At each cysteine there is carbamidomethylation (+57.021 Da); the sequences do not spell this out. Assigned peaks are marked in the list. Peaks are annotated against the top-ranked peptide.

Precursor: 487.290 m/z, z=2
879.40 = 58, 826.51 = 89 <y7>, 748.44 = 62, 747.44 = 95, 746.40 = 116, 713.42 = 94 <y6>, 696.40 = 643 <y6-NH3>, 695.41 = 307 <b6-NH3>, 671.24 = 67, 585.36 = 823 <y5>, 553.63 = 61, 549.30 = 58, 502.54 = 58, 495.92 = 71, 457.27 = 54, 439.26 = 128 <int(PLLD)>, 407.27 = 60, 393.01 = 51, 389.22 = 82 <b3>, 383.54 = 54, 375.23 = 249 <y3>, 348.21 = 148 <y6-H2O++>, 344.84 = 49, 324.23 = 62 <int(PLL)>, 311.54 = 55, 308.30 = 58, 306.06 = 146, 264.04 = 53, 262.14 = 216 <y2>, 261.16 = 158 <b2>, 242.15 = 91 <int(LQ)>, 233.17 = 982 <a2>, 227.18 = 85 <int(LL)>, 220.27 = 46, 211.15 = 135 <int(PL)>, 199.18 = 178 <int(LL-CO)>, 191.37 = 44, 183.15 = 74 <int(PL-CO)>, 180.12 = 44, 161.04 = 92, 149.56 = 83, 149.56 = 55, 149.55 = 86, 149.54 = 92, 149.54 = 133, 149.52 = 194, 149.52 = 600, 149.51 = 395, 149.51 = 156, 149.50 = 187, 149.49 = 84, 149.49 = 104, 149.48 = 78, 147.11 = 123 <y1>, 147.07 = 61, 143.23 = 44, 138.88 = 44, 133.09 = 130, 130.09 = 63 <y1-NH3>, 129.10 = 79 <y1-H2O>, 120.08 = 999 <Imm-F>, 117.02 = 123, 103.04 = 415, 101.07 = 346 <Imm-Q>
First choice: FLQPLLDK
Confidence in the match: 0.99
Mods: none | Formula: C47H76N10O12 | Calculated mass: 972.5644 Da | Bond coverage: 6 of 7 | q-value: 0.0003 | Protein's organism: Plasmodium berghei | Precursor neutral mass: 972.565 Da

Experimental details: organism=Plasmodium berghei ANKA. Recorded for this sample: strain: ANKA. Proteolytic enzyme: trypsin. Data acquired on Orbitrap Fusion Lumos.